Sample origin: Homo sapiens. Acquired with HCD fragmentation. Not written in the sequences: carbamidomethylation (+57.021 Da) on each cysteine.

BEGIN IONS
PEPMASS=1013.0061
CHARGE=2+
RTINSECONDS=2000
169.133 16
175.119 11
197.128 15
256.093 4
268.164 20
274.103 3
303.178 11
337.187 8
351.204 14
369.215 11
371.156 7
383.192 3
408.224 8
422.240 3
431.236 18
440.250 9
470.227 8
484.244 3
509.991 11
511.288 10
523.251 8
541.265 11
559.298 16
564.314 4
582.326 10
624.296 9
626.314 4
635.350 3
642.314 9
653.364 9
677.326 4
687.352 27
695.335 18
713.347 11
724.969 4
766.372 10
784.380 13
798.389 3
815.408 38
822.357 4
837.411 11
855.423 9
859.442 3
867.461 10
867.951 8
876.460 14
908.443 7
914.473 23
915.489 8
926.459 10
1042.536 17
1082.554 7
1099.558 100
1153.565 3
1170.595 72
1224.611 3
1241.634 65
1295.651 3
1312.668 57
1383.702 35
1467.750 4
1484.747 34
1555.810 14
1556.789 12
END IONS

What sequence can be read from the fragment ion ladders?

Precursor at m/z 1013.0061 and 2+, hence neutral mass 2023.998 Da.

For the y series, read from the C-terminus and start from water plus a proton (19.018):
y1 175.119: +156.101 = R
y2 303.178: +128.059 = Q
y3 431.236: +128.058 = Q
y4 559.298: +128.062 = Q
y5 687.352: +128.054 = Q
y6 815.408: +128.056 = Q
y7 914.473: +99.065 = V
y8 1042.536: +128.063 = Q
y9 1099.558: +57.022 = G
y10 1170.595: +71.037 = A
y11 1241.634: +71.039 = A
y12 1312.668: +71.034 = A
y13 1383.702: +71.034 = A
y14 1484.747: +101.045 = T
Gap between the last y ion and the whole peptide (MH+): 540.26 = an open gap

b ions: N-terminus first, starting mass one proton (1.007):
b(n) 274.103: +273.096 = possibly C(+57.02) + L/I, or S + W (order not shown)
b(n) 371.156: +97.053 = P
b(n) 470.227: +99.071 = V
b(n) 541.265: +71.038 = A
b(n) 642.314: +101.049 = T
b(n) 713.347: +71.033 = A
b(n) 784.380: +71.033 = A
b(n) 855.423: +71.043 = A
b(n) 926.459: +71.036 = A

Reading, N- to C-terminus: <273.096>PVATAAAAGQVQQQQQR (unresolved stretches are given as masses).

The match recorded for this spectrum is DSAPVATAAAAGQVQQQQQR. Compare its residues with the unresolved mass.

273.096 Da is DSA, whose residues add up to 273.096.
Peptide mass: 2024.004 Da (calculated).

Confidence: secure
Assigned peaks: {"169.133": "int PV-CO", "175.119": "y1+", "197.128": "int PV", "256.093": "b3-H2O+", "268.164": "int APV", "274.103": "b3+", "303.178": "y2+", "369.215": "int PVAT", "371.156": "b4+", "431.236": "y3+", "440.250": "int PVATA", "470.227": "b5+", "511.288": "int PVATAA", "523.251": "b6-H2O+", "541.265": "b6+", "559.298": "y4+", "624.296": "b7-H2O+", "642.314": "b7+", "687.352": "y5+", "695.335": "b8-H2O+", "713.347": "b8+", "766.372": "b9-H2O+", "784.380": "b9+", "798.389": "y6-NH3+", "815.408": "y6+", "837.411": "b10-H2O+", "855.423": "b10+", "867.461": "y17-H2O++", "867.951": "y17-NH3++", "876.460": "y17++", "908.443": "b11-H2O+", "914.473": "y7+", "926.459": "b11+", "1042.536": "y8+", "1099.558": "y9+", "1153.565": "y10-NH3+", "1170.595": "y10+", "1224.611": "y11-NH3+", "1241.634": "y11+", "1295.651": "y12-NH3+", "1312.668": "y12+", "1383.702": "y13+", "1484.747": "y14+", "1555.810": "y15+"}